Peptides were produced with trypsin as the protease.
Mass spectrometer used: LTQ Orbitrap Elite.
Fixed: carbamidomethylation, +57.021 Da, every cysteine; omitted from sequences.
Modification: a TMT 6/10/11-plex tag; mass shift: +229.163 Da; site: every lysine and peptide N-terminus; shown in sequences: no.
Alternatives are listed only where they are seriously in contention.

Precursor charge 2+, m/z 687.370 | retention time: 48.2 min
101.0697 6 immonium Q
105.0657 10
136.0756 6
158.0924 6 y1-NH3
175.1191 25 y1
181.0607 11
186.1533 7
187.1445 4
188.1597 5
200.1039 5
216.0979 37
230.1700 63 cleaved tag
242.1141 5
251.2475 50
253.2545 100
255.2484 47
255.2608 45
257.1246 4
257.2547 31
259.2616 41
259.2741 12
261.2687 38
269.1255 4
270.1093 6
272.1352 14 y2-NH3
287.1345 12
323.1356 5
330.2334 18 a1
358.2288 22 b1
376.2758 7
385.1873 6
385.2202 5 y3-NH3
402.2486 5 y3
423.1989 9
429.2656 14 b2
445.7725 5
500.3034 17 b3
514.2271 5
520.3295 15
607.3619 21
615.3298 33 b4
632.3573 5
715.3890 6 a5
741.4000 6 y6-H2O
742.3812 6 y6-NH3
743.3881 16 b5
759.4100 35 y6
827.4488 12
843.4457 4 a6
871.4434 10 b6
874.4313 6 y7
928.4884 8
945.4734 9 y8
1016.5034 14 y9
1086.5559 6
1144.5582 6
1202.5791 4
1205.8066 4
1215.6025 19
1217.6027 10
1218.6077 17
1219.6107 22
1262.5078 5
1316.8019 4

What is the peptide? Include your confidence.
QAADQQTLNR
Match confidence: high